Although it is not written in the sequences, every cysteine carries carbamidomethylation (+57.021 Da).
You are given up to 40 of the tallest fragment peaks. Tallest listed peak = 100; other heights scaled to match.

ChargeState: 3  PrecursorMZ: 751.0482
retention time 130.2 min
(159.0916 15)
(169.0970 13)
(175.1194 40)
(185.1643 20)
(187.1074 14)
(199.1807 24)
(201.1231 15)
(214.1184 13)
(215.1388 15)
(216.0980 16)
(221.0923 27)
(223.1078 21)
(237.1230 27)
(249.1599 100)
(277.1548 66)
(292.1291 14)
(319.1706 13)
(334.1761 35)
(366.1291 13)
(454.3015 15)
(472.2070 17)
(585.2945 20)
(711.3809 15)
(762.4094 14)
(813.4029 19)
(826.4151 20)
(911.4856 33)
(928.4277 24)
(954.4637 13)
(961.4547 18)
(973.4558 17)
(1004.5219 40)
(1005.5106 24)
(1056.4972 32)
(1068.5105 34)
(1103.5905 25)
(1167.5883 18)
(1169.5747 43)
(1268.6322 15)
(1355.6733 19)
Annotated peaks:
y_1 +R 175.12
y_3 +CH 472.21
y_4 +L 585.29
y_6 +EV 813.40
y_7 +D 928.43
y_8 +Q 1056.50
y_9 +I 1169.57
y_10 +V 1268.63
y_11 +S 1355.67
b_2 +IY 277.15
y_5-NH3++ 334.18
a_2 249.16
int(SV-H2O) 169.10
int(SV) 187.11
int(NT) 216.10
int(YQ) 292.13
Proposed sequence: IYLYQNTSVIQDEVLCHR - 0.99
Modifications: only the fixed ones
Formula: C99H155N27O31S
Calculated mass: 2250.1103 Da
Matched intensity: 50%
Bond coverage: 10 of 17
Observed mass: 2250.123 Da

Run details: Species listed for the study: Caenorhabditis elegans and Homo sapiens. The peptides result from digestion with trypsin. The instrument in this experiment was Q Exactive HF; ions were fragmented by HCD.